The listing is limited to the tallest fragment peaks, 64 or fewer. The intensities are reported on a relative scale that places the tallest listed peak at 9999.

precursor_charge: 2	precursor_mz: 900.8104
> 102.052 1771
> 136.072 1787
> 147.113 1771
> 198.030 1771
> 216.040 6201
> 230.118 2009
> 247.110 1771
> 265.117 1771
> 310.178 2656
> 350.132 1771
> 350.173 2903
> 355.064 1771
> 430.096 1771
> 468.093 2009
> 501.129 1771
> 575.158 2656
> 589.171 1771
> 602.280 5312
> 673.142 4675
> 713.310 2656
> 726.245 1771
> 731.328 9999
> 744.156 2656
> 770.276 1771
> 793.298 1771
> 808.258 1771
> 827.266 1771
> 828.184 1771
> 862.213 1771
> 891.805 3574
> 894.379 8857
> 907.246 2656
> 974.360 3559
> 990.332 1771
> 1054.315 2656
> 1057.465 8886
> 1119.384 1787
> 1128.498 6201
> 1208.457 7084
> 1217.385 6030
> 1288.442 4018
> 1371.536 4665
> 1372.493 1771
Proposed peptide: Y(ph)GEY(ph)AYYEYEYK
Match confidence: 0.80
Close rivals: YGEYAY(ph)Y(ph)EYEYK (0.15)
These differ only in where the modification sits.
Precursor neutral mass: 1799.606 Da
Fragment matches, assuming the first: 147.113: y1, 216.040: a1, 310.178: y2, 430.096: b3, 602.280: y4, 673.142: b4, 713.310: y5-H2O, 731.328: y5, 744.156: b5, 770.276: y11-H2O(2+), 891.805: precursor-H2O(2+), 894.379: y6, 907.246: b6, 1057.465: y7, 1128.498: y8, 1371.536: y9

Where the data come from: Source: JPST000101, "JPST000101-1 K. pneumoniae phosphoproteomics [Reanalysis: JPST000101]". The sample analysed here came from Klebsiella pneumoniae. Sample details: extract: phosphopeptide enrichment. Digest: trypsin. Instrument used: TripleTOF 5600.